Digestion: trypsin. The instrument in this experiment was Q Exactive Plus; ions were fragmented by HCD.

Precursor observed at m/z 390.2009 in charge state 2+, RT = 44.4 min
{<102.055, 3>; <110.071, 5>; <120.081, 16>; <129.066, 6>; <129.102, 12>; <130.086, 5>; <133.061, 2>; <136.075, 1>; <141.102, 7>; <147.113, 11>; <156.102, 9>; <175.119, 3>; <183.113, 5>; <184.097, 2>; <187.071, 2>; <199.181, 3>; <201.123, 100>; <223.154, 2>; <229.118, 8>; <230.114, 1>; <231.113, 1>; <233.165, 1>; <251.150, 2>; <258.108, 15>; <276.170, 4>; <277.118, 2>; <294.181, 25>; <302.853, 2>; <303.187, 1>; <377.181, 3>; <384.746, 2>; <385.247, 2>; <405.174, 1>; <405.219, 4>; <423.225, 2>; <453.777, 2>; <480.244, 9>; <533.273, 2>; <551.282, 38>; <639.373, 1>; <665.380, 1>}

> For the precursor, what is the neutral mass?
778.387 Da, found by subtracting 1.00728 from the m/z and multiplying the difference by 2.

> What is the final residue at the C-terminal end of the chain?
Lysine [K].

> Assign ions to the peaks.
102.055,Imm-E
120.081,Imm-F
129.066,internal-AG
129.102,y1-H2O
130.086,y1-NH3
147.113,y1
187.071,internal-GE
201.123,a2
229.118,b2
258.108,internal-AGE
276.170,y2-H2O
277.118,internal-EF
294.181,y2
405.174,internal-AGEF
423.225,y3
480.244,y4
533.273,y5-H2O
551.282,y5

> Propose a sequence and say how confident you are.
DIAGEFK (0.99)

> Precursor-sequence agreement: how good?
Error +1.4 ppm vs. calculated m/z 390.2003.